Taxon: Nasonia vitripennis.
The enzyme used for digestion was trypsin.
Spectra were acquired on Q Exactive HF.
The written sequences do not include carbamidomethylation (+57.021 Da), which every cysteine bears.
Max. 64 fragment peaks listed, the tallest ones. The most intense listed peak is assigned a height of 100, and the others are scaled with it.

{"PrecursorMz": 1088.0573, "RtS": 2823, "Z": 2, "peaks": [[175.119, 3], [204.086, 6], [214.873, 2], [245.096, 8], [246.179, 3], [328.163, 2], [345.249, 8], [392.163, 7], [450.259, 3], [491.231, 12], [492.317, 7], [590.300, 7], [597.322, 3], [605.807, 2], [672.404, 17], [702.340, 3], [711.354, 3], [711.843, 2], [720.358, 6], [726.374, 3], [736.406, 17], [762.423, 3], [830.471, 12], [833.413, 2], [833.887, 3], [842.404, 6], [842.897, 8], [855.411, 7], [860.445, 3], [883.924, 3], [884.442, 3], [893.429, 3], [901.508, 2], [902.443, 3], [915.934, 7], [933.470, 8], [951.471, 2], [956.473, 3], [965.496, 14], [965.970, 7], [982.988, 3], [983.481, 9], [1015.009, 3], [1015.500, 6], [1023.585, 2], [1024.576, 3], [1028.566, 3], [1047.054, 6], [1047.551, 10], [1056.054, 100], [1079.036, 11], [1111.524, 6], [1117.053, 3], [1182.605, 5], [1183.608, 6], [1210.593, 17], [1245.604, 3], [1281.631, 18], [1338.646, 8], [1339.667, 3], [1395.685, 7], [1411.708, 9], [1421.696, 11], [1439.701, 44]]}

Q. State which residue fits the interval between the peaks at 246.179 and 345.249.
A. The match is valine (V): gap 99.070, residue mass 99.068.

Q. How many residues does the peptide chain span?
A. Its length is 19 residues.

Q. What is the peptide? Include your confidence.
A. RGHVFEEQQVAGTPM[Oxidation]FVVK
How sure: high

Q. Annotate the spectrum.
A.
246.179	y2
345.249	y3
492.317	y4
736.406	y6
965.496	y9
450.259	b4
597.322	b5
726.374	b6
855.411	b7
983.481	b8
1111.524	b9
1210.593	b10
605.807	b10^2
1281.631	b11
1338.646	b12
1439.701	b13
720.358	b13^2
842.404	b15^2
915.934	b16^2
1015.009	b18^2
672.404	y6-CH4SO
830.471	y8-CH4SO
901.508	y9-CH4SO
1047.551	y10-NH3
1421.696	b13-H2O
711.354	b13-H2O^2
711.843	b13-NH3^2
833.887	b15-NH3^2
956.473	b17-H2O^2
1182.605	a10
1411.708	a13
1056.054	precursor-CH4SO^2
1079.036	precursor-H2O^2
245.096	PM[Oxidation] internal
392.163	PM[Oxidation]F internal
491.231	PM[Oxidation]FV internal
590.300	PM[Oxidation]FVV internal
1183.608	a10 M+1

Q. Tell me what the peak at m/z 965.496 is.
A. m/z 965.496: y9, the last 9 residues (AGTPMFVVK), charge 1+.

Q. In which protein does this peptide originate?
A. Tr-type G domain-containing protein (A0A7M7G7I0), residues 753 to 771.

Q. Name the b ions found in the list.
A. b4, b5, b6, b7, b8, b9, b10, b11, b12, b13, b15, b16 and b18.

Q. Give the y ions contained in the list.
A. y2, y3, y4, y6 and y9.